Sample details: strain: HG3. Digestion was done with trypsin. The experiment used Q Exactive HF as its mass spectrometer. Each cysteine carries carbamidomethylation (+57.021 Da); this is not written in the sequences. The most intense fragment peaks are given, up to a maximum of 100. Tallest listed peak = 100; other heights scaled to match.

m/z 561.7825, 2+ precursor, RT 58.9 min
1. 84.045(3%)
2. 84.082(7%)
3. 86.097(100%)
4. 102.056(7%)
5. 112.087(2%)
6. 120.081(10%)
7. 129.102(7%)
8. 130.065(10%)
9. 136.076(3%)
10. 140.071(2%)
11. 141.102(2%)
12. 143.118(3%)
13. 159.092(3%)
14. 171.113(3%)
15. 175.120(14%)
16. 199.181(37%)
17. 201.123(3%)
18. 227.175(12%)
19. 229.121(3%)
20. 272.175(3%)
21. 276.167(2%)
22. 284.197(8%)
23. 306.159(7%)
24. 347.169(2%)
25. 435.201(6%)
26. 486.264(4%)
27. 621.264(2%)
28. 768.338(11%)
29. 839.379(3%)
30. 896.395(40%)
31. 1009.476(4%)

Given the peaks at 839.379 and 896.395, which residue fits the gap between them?
Gap: 57.016 | Match: glycine (G) | Residue mass: 57.021

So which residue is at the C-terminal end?
Arginine (R)

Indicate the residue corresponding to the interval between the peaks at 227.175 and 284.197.
Taking the difference yields 57.022, in agreement with glycine (G), residue mass 57.021.

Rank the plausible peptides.
ILGAFADEMR (near certain)

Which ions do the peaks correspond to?
175.120: y1, 306.159: y2, 435.201: y3, 621.264: y5, 768.338: y6, 839.379: y7, 896.395: y8, 1009.476: y9, 227.175: b2, 284.197: b3, 199.181: a2, 143.118: internal LG-CO, 171.113: internal LG, 347.169: internal GAFA, 84.045: Imm-E-H2O, 86.097: Imm-L/I, 102.056: Imm-E, 112.087: Imm-R-NH3, 120.081: Imm-F